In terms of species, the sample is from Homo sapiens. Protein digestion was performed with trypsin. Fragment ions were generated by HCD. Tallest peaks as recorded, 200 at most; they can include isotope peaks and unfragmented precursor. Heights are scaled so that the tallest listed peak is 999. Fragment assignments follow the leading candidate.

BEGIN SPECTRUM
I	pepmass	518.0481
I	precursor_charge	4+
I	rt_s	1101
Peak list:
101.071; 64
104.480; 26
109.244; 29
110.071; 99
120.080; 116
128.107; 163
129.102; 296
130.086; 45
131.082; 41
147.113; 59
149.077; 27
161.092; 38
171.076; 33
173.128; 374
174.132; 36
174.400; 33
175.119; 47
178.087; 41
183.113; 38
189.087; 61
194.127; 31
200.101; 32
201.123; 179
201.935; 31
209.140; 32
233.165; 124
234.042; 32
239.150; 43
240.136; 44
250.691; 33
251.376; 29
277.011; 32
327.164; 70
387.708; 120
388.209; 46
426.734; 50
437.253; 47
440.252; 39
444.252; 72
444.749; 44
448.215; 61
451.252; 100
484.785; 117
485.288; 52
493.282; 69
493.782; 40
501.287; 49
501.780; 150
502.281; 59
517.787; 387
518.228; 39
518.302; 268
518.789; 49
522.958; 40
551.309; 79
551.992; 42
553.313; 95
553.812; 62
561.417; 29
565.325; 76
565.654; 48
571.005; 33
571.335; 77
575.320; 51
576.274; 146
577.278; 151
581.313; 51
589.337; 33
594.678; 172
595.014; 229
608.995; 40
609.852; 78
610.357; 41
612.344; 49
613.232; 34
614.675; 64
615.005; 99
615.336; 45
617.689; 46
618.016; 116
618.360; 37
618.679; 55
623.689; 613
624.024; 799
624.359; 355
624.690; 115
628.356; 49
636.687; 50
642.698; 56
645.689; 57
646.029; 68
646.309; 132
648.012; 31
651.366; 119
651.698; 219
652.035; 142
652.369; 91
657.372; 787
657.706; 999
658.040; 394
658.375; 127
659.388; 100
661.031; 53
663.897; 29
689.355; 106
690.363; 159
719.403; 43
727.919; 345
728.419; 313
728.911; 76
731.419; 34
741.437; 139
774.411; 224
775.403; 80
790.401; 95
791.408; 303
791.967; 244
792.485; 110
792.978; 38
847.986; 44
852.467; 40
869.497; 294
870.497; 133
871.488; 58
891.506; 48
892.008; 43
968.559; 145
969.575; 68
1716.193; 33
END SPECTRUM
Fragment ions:
657.706,y(17)^3 M+1
624.024,y(16)^3 M+1
657.372,y(17)^3
623.689,y(16)^3
658.040,y(17)^3 M+2
173.128,a(2)
624.359,y(16)^3 M+2
727.919,y(12)^2
728.419,y(12)^2 M+1
129.102,y(1)-H2O
869.497,y(7)
791.967,y(13)^2
595.014,y(15)^3 M+1
201.123,b(2)
594.678,y(15)^3
968.559,y(8)
741.437,y(6)
870.497,y(7) M+1
658.375,y(17)^3 M+3
484.785,y(8)^2
624.690,y(16)^3 M+3
659.388,y(11)^2
110.071,imm. H
553.313,y(9)^2
551.309,b(10)^2
609.852,y(10)^2
571.335,b(15)^3
493.282,y(17)^4
101.071,imm. Q
553.812,y(9)^2 M+1
189.087,int. TS
147.113,y(1)
485.288,y(8)^2 M+1
426.734,y(7)-NH3^2
628.356,y(5)
891.506,y(15)^2
130.086,y(1)-NH3
847.986,b(15)-NH3^2
719.403,y(12)-NH3^2
892.008,y(15)^2 M+1
131.082,y(2)^2
610.357,y(10)^2 M+1
852.467,y(7)-NH3
161.092,int. TS-CO
183.113,b(2)-H2O
174.132,a(2) M+1
171.076,int. TS-H2O
571.005,y(14)^3
200.101,int. AQ
Sequence: VTSAQKHVLHVQLNRPNK
Estimated probability: 0.99
Modifications: none
Precursor error: -1.0 ppm
Intensity explained: 58%
Cleavages seen: 16 of 17
Protein's organism: Homo sapiens
Order not fixed by the main ion series: N14-R15